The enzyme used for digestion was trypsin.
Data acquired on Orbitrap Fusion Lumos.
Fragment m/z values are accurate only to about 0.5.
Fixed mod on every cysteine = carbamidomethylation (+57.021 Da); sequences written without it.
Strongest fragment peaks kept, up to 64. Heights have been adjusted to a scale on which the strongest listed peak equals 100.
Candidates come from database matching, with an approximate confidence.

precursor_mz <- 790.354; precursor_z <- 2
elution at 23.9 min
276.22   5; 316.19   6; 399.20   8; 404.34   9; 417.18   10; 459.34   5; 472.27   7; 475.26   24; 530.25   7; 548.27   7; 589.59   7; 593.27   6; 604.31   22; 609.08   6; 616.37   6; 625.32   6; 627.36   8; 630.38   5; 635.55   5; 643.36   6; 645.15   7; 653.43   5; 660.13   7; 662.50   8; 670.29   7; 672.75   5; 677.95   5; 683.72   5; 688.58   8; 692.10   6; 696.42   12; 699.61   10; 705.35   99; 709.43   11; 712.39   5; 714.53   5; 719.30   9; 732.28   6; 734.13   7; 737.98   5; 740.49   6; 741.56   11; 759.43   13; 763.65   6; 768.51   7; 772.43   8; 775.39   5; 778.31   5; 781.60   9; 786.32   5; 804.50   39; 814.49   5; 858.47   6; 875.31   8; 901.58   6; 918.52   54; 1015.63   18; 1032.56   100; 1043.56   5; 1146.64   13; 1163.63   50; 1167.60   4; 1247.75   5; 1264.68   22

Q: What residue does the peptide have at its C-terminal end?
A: It is arginine (R).

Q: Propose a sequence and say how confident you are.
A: {"ADETMNNVTEAQTR": "99%"}

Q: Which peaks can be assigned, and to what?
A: {"276.22": "y2 +TR", "404.34": "y3 +Q", "475.26": "y4 +A", "604.31": "y5 +E", "705.35": "y6 +T", "804.50": "y7 +V", "918.52": "y8 +N", "1032.56": "y9 +N", "1163.63": "y10 +M", "1264.68": "y11 +T", "316.19": "b3 +ADE", "417.18": "b4 +T", "548.27": "b5 +M", "875.31": "b8 +NNV", "901.58": "y8-NH3", "1015.63": "y9-NH3", "1146.64": "y10-NH3", "399.20": "b4-H2O", "530.25": "b5-H2O", "759.43": "b7-NH3", "858.47": "b8-NH3", "781.60": "parent-H2O(2+)"}

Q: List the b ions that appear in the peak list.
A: b3, b4, b5 and b8.